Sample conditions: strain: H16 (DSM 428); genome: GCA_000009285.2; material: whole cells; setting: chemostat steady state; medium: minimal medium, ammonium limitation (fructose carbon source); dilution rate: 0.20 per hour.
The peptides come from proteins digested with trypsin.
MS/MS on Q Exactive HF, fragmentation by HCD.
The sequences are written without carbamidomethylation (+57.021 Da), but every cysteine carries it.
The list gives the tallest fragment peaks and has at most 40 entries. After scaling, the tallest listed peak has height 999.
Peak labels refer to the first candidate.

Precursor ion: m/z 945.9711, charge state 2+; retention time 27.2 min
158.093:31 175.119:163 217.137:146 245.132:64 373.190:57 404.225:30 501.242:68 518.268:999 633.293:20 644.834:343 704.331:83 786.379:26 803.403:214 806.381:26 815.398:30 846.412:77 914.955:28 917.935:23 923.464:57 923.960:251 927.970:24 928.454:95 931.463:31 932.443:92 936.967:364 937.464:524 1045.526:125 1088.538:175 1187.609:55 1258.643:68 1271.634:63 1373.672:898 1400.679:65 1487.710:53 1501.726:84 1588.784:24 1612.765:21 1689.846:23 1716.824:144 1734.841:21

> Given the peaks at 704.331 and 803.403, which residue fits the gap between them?
A gap of 99.072 fits valine (V), residue mass 99.068.

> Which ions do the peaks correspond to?
m/z 158.093: y1-NH3
m/z 175.119: y1
m/z 217.137: a2
m/z 245.132: b2
m/z 373.190: b3
m/z 404.225: y4
m/z 501.242: y5-NH3
m/z 518.268: y5
m/z 633.293: y6
m/z 644.834: y12++
m/z 704.331: y7
m/z 786.379: y8-NH3
m/z 803.403: y8
m/z 815.398: y15-NH3++
m/z 846.412: b7
m/z 932.443: y9
m/z 936.967: parent-H2O++
m/z 937.464: parent-NH3++
m/z 1045.526: y10
m/z 1088.538: b9
m/z 1187.609: b10
m/z 1258.643: b11
m/z 1271.634: y12-NH3
m/z 1373.672: b12
m/z 1400.679: y13-NH3
m/z 1487.710: b13
m/z 1501.726: y14-NH3
m/z 1716.824: b16

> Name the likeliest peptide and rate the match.
MIQTESRLEVADNTGAR - 99%

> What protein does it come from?
Large ribosomal subunit protein uL14 (rplN, Q0K629), residues 1 to 17.